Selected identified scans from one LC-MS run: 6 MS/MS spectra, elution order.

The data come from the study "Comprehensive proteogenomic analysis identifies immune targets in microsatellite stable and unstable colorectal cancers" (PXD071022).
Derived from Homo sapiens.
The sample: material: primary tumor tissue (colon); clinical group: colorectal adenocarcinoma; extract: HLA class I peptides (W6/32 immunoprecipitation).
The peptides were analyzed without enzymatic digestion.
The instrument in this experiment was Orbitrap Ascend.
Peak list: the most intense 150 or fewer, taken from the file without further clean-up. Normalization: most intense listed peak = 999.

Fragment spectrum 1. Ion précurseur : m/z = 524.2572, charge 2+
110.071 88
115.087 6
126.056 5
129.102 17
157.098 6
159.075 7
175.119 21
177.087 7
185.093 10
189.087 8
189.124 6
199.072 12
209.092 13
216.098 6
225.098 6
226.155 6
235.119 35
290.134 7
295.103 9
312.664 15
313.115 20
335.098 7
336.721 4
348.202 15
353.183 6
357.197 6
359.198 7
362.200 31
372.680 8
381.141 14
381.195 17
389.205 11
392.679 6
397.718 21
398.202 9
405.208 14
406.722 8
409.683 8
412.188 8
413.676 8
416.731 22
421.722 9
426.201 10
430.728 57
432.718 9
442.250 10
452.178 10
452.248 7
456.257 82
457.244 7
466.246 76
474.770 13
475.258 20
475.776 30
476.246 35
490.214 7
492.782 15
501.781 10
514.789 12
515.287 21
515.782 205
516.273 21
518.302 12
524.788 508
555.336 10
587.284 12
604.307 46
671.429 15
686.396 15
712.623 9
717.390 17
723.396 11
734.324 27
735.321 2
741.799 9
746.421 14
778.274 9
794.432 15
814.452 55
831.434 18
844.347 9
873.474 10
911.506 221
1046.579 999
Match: ESNLQATER
Conf.: fairly high
Mods: none; Formula: C41H70N14O18; Cleavages seen: 6 of 8; Species: Homo sapiens
Fragment annotation: y1 175.119; a2 189.087; b2-H2O 199.072; b3-H2O 313.115; y6++ 359.198; y3 405.208; b4-H2O 426.201; y4 476.246; y5-NH3 587.284; y5 604.307; y6 717.390; y7 831.434

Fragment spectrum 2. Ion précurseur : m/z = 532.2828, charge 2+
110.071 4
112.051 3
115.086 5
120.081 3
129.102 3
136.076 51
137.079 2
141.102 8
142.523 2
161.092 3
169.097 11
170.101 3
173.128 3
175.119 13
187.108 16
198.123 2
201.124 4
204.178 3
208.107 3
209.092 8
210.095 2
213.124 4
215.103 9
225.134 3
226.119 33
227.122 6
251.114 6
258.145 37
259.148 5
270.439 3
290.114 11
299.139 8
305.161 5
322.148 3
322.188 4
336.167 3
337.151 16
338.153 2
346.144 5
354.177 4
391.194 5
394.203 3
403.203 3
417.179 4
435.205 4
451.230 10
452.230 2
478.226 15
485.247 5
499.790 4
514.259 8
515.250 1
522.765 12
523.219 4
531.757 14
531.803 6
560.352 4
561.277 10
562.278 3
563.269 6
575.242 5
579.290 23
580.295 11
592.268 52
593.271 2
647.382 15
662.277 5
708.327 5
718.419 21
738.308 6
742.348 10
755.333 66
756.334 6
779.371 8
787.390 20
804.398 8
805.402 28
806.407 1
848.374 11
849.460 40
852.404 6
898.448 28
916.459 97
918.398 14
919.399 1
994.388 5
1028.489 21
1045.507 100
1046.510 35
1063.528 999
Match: DVMASGTVKR
Conf.: fairly high
Mods: none; Formula: C43H78N14O15S; Cleavages seen: 6 of 9; Species: Homo sapiens
Fragment annotation: y1 175.119; a2 187.108; b2 215.103; b3 346.144; b4 417.179; y5 560.352; y6 647.382; b7 662.277; y7 718.419; y8 849.460
Probable co-eluting peptide: QPQPQPQPAA, charge 2, m/z 531.27; its peaks: y2 161.092; b2 226.119; y3 258.145; b3 354.177; b4 451.230; b5 579.290; b7 804.398

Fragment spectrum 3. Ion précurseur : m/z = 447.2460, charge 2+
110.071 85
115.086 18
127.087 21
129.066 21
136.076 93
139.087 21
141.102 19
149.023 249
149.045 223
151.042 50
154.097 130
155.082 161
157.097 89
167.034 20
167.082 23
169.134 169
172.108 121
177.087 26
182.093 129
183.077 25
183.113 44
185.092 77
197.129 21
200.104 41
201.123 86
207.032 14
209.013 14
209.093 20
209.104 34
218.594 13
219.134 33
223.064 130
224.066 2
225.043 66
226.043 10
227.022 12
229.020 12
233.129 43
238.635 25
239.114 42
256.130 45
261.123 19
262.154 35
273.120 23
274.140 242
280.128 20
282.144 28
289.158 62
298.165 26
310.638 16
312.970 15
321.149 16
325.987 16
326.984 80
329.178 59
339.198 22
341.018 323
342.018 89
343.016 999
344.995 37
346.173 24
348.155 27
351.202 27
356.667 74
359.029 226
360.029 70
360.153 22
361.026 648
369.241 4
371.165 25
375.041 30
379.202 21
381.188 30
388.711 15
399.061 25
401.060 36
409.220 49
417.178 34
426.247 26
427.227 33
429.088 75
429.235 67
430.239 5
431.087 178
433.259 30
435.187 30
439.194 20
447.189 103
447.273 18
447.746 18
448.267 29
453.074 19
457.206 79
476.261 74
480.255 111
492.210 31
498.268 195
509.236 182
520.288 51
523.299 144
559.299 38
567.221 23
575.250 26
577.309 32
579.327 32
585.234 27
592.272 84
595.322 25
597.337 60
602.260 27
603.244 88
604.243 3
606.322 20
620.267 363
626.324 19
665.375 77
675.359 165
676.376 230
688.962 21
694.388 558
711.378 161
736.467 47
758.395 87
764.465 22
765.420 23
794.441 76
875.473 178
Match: QAPVAAHTV
Conf.: high
Mods: none; Formula: C39H64N12O12; Cleavages seen: 7 of 8; Species: Homo sapiens
Fragment annotation: imm. H 110.071; a2 172.108; b2-H2O 182.093; b2-NH3 183.077; b2 200.104; y2-H2O 201.123; y2 219.134; b3-NH3 280.128; b7-H2O++ 329.178; b4-NH3 379.202; int AAHT 381.188; b8++ 388.711; y4-H2O 409.220; y4 427.227; int PVAAH 476.261; y5-H2O 480.255; y5 498.268; b6-H2O 520.288; int PVAAHT 577.309; y6-H2O 579.327; y6 597.337; b7 675.359; y7-H2O 676.376; y7 694.388; b8-H2O 758.395; y8 765.420

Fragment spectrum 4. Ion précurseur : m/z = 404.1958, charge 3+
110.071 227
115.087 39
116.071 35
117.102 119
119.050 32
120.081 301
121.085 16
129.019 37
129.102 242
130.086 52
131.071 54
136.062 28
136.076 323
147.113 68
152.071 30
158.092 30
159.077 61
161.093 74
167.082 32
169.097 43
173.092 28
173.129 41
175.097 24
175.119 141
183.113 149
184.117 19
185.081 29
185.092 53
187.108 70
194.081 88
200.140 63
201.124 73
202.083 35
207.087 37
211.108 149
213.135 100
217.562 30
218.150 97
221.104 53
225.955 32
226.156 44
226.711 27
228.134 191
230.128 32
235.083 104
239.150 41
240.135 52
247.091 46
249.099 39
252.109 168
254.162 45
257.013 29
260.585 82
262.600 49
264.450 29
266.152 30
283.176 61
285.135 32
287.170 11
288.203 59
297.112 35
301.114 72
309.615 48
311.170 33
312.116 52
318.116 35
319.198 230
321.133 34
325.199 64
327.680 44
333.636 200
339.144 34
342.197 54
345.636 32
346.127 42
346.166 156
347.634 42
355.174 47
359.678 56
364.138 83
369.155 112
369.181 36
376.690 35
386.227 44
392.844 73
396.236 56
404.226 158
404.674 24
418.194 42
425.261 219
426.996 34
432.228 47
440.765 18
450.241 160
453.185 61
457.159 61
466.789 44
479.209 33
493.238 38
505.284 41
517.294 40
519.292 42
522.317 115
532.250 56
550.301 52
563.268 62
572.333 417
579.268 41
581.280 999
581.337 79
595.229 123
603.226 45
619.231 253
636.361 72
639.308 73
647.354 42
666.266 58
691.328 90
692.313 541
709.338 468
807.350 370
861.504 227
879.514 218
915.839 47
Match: NHSNADFHRI
Conf.: high
Mods: none; Formula: C51H75N19O16; Cleavages seen: 6 of 9; Species: Homo sapiens
Fragment annotation: imm. H 110.071; imm. F 120.081; imm. F isotope 121.085; y3++ 213.135; b2-NH3 235.083; b2 252.109; y2 288.203; b3-H2O 321.133; b3 339.144; y3 425.261; b4 453.185; y4 572.333

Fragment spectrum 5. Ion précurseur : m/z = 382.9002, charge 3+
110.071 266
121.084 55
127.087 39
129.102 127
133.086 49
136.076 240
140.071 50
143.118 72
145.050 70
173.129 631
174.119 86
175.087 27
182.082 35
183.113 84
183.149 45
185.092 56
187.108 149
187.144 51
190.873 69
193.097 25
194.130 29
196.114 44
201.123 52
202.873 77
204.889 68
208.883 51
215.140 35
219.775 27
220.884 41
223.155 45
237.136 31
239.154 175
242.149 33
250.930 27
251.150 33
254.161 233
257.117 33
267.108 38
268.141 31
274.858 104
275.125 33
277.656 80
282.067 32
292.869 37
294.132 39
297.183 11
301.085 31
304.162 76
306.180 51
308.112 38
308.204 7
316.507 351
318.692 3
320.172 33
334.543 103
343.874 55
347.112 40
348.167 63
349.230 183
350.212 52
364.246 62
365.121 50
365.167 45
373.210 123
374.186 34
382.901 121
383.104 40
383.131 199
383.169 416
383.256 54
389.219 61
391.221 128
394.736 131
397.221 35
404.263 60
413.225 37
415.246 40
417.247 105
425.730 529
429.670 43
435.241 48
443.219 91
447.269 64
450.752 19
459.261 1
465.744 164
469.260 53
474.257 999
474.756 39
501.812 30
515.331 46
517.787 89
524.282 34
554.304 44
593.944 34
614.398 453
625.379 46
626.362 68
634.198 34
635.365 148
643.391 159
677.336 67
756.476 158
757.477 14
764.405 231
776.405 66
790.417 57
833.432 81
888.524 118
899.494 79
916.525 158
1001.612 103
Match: RPHLQRQLV
Conf.: high
Mods: none; Formula: C50H87N19O12; Cleavages seen: 6 of 8; Species: Homo sapiens
Fragment annotation: imm. H 110.071; b3-H2O++ 187.108; b3++ 196.114; b2-NH3 237.136; b2 254.161; b3-H2O 373.210; precursor+++ 382.901; b3 391.221; b6++ 394.736; y7++ 447.269; y4 515.331; y5-NH3 626.362; y5 643.391; y6 756.476; y6 isotope 757.477; a7 888.524; b7-NH3 899.494; b7 916.525

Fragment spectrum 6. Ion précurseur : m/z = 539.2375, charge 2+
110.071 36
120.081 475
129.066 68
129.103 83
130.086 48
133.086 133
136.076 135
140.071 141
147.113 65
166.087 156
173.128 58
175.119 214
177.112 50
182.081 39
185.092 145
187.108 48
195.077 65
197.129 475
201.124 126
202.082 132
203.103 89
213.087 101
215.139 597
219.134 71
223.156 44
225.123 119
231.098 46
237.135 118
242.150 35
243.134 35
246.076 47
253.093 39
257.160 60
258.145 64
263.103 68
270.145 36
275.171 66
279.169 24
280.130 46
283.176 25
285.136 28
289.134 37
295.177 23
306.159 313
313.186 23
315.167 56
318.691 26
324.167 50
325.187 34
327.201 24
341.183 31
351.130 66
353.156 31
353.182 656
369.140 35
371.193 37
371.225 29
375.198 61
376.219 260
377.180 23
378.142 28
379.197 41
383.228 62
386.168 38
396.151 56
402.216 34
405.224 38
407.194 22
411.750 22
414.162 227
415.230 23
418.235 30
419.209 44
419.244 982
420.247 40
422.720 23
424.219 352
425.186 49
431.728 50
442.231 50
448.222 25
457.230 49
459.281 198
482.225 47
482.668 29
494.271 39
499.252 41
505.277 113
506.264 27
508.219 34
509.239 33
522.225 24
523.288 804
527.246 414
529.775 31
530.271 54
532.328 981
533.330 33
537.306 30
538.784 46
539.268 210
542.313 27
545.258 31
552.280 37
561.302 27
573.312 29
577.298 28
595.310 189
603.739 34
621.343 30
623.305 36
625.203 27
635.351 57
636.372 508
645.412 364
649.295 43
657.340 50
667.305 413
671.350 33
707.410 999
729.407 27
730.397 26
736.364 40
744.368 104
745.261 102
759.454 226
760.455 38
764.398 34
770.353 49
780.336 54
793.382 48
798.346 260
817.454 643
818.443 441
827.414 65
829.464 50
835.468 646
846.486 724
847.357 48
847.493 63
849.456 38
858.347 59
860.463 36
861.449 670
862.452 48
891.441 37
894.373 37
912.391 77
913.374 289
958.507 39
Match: VHSVEDMNF
Conf.: fairly high
Mods: none; Formula: C46H68N12O16S; Cleavages seen: 6 of 8
Fragment annotation: imm. H 110.071; imm. F 120.081; y1 166.087; b2 237.135; y2-NH3 263.103; y2 280.130; b3-H2O 306.159; b3 324.167; b4-H2O 405.224; b5 552.280; b6-H2O 649.295; b6 667.305; a7 770.353; b7-H2O 780.336; b7 798.346; b8-H2O 894.373; b8 912.391
Probable co-eluting peptide: EIQAIFTQK, charge 2, m/z 539.30; its peaks: y1 147.113; b2 243.134; y2 275.171; b3 371.193; y3 376.219; b4 442.231; y4 523.288; y5 636.372; y6 707.410; y7 835.468